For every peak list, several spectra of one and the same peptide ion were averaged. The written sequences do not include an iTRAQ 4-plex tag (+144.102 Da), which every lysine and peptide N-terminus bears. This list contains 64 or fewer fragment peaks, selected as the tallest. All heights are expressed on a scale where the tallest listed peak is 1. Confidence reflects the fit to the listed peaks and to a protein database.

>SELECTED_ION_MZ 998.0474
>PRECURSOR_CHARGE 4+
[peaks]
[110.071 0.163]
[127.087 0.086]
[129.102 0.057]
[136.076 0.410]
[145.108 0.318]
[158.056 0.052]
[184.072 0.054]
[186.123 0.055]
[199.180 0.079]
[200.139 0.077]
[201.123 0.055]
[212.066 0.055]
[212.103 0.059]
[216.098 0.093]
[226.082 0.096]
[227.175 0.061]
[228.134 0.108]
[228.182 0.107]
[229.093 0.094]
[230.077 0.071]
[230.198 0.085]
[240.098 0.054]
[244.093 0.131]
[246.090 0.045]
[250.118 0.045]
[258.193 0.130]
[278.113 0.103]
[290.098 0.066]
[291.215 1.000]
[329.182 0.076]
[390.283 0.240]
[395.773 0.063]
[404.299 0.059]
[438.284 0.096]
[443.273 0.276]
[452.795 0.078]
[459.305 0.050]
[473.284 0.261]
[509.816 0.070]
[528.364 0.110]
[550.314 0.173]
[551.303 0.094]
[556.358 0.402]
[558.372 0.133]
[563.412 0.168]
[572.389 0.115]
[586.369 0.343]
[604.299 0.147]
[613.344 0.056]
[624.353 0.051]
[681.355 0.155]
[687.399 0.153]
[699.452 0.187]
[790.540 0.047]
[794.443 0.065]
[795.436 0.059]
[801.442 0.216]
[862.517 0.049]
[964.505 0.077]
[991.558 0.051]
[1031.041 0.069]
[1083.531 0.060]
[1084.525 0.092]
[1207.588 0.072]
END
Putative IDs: {"LTNLLYEPNKEIDDNLLLLDDNNNNNIKK": "99%"}
Formula: C164[13C]12H290N44[15N]4O56; Calculated mass: 3988.1604 Da
Explained peaks: Imm-Y = 136.076 | cleaved tag = 145.108 | a1 = 230.198 | b1 = 258.193 | y1 = 291.215 | TNL internal = 329.182 | y4^2 = 395.773 | y5^2 = 452.795 | b3 = 473.284 | y6^2 = 509.816 | a4 = 558.372 | y2 = 563.412 | b4 = 586.369 | EPNK internal = 613.344 | b5 = 699.452 | y4 = 790.540 | b6 = 862.517 | b7 = 991.558 | b15^2 = 1031.041

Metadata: The sample originates from Plasmodium falciparum. Frag. method: HCD.